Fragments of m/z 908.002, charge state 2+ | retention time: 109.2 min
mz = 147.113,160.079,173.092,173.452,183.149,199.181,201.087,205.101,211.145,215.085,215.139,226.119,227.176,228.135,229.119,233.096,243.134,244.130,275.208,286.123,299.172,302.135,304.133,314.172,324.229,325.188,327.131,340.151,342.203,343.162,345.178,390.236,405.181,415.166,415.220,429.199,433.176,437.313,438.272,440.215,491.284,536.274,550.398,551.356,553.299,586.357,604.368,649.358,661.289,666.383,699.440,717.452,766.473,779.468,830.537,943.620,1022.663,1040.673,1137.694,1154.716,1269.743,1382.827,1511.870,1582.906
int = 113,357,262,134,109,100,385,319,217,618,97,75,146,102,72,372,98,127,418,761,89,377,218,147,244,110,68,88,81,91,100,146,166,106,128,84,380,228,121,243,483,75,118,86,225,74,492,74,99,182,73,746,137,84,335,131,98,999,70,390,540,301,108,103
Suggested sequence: MTAELDNPLILLTDKK
Assignment confidence: secure
Molecular formula: C80H139N19O26S
Fragment matches: 147.113 [y1+], 275.208 [y2+], 390.236 [y3+], 491.284 [y4+], 604.368 [y5+], 717.452 [y6+], 830.537 [y7+], 943.620 [y8+], 1040.673 [y9+], 1154.716 [y10+], 1269.743 [y11+], 1382.827 [y12+], 1511.870 [y13+], 1582.906 [y14+], 233.096 [b2+], 304.133 [b3+], 433.176 [b4+], 661.289 [b6+], 586.357 [y5-H2O+], 699.440 [y6-H2O+], 1022.663 [y9-H2O+], 1137.694 [y10-NH3+], 215.085 [b2-H2O+], 286.123 [b3-H2O+], 415.166 [b4-H2O+], 205.101 [a2+], 405.181 [a4+], 173.092 [TA internal], 183.149 [PL-CO internal], 199.181 [LI-CO internal], 201.087 [AE internal], 211.145 [PL internal], 215.139 [LT internal], 227.176 [LI internal], 229.119 [LD internal], 243.134 [EL internal], 244.130 [DK internal], 302.135 [TAE internal], 314.172 [AEL internal], 324.229 [PLI internal], 325.188 [NPL internal], 327.131 [DNP internal], 343.162 [LDN internal], 345.178 [TDK internal], 415.220 [TAEL internal], 429.199 [AELD internal], 437.313 [PLIL internal], 438.272 [NPLI internal], 440.215 [LDNP internal], 550.398 [PLILL internal]

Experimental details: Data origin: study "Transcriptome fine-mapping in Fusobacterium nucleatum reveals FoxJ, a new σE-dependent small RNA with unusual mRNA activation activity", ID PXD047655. Sample: Fusobacterium nucleatum subsp. nucleatum ATCC 23726. Conditions of this sample: strain: ATCC 23726; material: cells; genome: NZ_CP028109.1. Cleaved with trypsin. Precursors were fragmented using HCD; instrument: Orbitrap Fusion.